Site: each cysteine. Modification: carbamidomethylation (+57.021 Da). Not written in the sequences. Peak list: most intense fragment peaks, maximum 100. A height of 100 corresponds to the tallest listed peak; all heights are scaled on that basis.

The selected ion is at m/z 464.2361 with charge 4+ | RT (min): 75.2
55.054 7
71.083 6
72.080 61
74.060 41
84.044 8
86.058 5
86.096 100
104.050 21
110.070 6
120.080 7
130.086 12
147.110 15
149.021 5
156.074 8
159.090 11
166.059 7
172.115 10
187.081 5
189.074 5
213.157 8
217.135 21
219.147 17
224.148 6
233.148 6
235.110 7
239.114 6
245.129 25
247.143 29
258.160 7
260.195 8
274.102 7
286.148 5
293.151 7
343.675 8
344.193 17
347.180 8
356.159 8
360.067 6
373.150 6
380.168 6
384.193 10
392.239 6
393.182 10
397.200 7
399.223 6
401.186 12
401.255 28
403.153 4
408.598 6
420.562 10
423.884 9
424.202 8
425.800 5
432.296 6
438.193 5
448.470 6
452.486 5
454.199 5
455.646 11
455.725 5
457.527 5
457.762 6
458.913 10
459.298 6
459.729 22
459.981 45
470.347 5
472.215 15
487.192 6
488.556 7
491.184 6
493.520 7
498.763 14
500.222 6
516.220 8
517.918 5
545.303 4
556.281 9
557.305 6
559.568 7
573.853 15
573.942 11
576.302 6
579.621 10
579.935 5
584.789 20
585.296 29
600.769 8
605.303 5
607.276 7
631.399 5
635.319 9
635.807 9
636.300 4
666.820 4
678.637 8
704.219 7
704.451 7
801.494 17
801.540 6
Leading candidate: VWDALTGDVLHSFEHK, 90%
Modified residues: none; Molecular formula: C85H124N22O25; Theoretical neutral mass: 1852.9108 Da; Mass error: +2.4 ppm; Matched intensity: 43%; Backbone bonds with an ion: 8 of 15; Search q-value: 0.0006; Protein: Serine-threonine kinase receptor-associated protein (L484_025636, W9RGZ8); Protein positions: 87-102; Neutral mass: 1852.915 Da
Identified fragments: Imm-L/I at 86.096; Imm-V at 72.080; p-NH3++++ at 459.981; y1++ at 74.060; b5 at 585.296; p-H2O++++ at 459.729; y10++ at 584.789; y1 at 147.110; b4 at 472.215; y8++ at 498.763; y1-NH3 at 130.086; b3 at 401.186; Imm-W at 159.090; y9++ at 556.281; y11++ at 635.319; y11+++ at 423.884; Imm-E-H2O at 84.044; a2 at 258.160; TGD internal at 274.102; Imm-F at 120.080; Imm-H at 110.070; a5 at 557.305; WDA internal at 373.150; b4-H2O at 454.199; b2 at 286.148

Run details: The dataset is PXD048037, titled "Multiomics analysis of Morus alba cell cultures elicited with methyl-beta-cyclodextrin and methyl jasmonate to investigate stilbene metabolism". The biological material was derived from Morus alba. Recorded for this sample: material: suspension culture cells; extract: total protein, phenol extraction, tryptic digest; treatment: control (unelicited); time: 24 h. The proteins underwent trypsin digestion. The fragmentation method was CID, and the measurements were made on 6550 iFunnel Q-TOF LC/MS.